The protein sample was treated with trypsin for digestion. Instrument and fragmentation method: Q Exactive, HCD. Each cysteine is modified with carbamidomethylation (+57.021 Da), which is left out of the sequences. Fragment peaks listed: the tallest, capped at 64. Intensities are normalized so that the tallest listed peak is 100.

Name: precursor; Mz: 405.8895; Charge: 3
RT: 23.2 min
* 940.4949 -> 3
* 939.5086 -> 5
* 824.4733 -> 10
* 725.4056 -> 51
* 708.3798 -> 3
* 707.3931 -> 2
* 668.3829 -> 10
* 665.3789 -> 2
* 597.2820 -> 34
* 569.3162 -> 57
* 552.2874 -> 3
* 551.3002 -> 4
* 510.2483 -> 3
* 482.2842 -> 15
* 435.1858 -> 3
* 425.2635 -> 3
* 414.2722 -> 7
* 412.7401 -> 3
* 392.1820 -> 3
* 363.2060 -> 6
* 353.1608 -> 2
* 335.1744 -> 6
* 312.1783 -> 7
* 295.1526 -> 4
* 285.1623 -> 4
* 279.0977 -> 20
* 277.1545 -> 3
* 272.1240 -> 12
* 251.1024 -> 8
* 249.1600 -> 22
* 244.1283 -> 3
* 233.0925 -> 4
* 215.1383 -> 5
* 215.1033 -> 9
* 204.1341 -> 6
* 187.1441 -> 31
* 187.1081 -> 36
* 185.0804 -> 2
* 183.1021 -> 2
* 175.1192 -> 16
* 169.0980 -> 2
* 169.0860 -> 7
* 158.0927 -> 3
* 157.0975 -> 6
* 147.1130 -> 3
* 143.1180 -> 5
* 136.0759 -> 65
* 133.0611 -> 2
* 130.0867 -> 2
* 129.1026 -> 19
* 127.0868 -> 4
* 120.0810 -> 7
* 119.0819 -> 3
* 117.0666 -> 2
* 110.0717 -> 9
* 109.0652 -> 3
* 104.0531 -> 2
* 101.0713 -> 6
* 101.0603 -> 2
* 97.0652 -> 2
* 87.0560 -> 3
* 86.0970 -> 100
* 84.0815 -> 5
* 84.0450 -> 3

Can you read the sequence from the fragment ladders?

The precursor ion (m/z 405.8895, charge 3+) has a neutral mass of 1214.647 Da.

Starting from water plus a proton (19.018), the y series reads from the C-terminus:
y1 175.1192: +156.1014 = R
y2 312.1783: +137.0591 = H
y3 425.2635: +113.0852 = L/I
y4 482.2842: +57.0207 = G
y5 569.3162: +87.0320 = S
y6 668.3829: +99.0667 = V
y7 725.4056: +57.0227 = G
y8 824.4733: +99.0677 = V
y9 939.5086: +115.0353 = D
MH+ - last y ion: 276.15 = a gap (could be L/I + Y, in either order)

b ladder, starting at 1.007 for a proton, read from the N-terminus:
b2 277.1545: +276.1472 = a gap (could be L/I + Y, in either order)
b3 392.1820: +115.0275 = D

From these steps alone: <gap 276.1472>DVGVSGLHR. L is written for L/I.

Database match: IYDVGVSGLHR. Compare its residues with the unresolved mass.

276.1472 = IY (calculated 276.147)
Whole peptide: calculated 1214.641 Da, measured 1214.647.

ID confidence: 99%
Annotation:
- 86.0970: imm. L/I
- 136.0759: imm. Y
- 569.3162: y5
- 725.4056: y7
- 187.1081: internal VS
- 249.1600: a2
- 279.0977: internal YD
- 129.1026: internal VG-CO
- 175.1192: y1
- 482.2842: y4
- 272.1240: internal DVG
- 668.3829: y6
- 824.4733: y8
- 110.0717: imm. H
- 215.1033: internal DV
- 251.1024: internal YD-CO
- 312.1783: y2
- 363.2060: y7²⁺
- 157.0975: internal VG
- 939.5086: y9
- 285.1623: y5²⁺
- 551.3002: y5-H2O
- 295.1526: y2-NH3
- 435.1858: internal YDVG
- 552.2874: y5-NH3
- 412.7401: y8²⁺
- 277.1545: b2
- 392.1820: b3
- 425.2635: y3
- 244.1283: internal GVS
- 158.0927: y1-NH3
- 708.3798: y7-NH3
- 169.0980: internal VS-H2O
- 707.3931: y7-H2O